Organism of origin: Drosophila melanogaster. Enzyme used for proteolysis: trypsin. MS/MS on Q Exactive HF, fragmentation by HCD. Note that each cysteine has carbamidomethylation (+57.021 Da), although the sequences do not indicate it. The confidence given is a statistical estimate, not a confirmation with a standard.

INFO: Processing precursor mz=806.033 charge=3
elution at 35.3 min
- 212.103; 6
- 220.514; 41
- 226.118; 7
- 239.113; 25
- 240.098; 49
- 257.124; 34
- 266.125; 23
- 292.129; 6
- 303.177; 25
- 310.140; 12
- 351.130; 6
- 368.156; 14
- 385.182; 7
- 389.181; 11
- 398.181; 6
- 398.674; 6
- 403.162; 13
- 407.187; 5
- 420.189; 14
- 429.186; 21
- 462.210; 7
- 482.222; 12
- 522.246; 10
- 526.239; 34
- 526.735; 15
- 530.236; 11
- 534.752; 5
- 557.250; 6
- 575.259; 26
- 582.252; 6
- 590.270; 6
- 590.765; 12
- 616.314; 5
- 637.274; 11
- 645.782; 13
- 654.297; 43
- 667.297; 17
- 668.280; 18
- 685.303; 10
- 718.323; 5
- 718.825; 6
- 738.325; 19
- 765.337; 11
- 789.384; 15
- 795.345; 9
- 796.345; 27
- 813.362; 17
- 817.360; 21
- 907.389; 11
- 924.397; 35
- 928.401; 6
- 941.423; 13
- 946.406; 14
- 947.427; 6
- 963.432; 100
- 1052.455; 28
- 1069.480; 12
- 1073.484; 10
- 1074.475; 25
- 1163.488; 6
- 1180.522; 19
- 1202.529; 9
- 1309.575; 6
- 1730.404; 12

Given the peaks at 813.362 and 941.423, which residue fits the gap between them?
A gap of 128.061 fits glutamine (Q), residue mass 128.059.

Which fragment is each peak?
[(226.118, "int. QP"), (239.113, "b2-H2O"), (240.098, "b2-NH3"), (257.124, "b2"), (266.125, "int. QH"), (292.129, "y2-H2O"), (310.140, "y2"), (385.182, "int. QQQ"), (389.181, "int. PQY"), (398.181, "b6-H2O++"), (398.674, "b6-NH3++"), (403.162, "b3-NH3"), (407.187, "b6++"), (420.189, "b3"), (429.186, "int. YQH"), (462.210, "b7-H2O++"), (482.222, "y7++"), (522.246, "int. QHQQ"), (526.239, "b8-H2O++"), (526.735, "b8-NH3++"), (530.236, "b4-H2O"), (557.250, "y4-H2O"), (575.259, "y4"), (590.270, "b9-H2O++"), (590.765, "b9-NH3++"), (654.297, "b10-H2O++"), (667.297, "b5-H2O"), (668.280, "b5-NH3"), (685.303, "b5"), (718.323, "b11-H2O++"), (718.825, "b11-NH3++"), (738.325, "y5"), (795.345, "b6-H2O"), (796.345, "b6-NH3"), (813.362, "b6"), (817.360, "int. PQYHQY"), (924.397, "b7-NH3"), (941.423, "b7"), (946.406, "y7-NH3"), (963.432, "y7"), (1052.455, "b8-NH3"), (1069.480, "b8"), (1074.475, "y8-NH3"), (1180.522, "b9-NH3"), (1202.529, "y9-NH3")]

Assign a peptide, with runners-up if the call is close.
QQYQHQQQQQQPQYHQYQ, probability 0.99

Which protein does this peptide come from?
Cuticular protein 66D (Cpr66D, Q9VSN3), residues 253 to 270.

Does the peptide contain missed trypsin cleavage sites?
None.

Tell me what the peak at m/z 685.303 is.
The peak at m/z 685.303 is the ion b5, which here means the first 5 residues (QQYQH), charge 1+.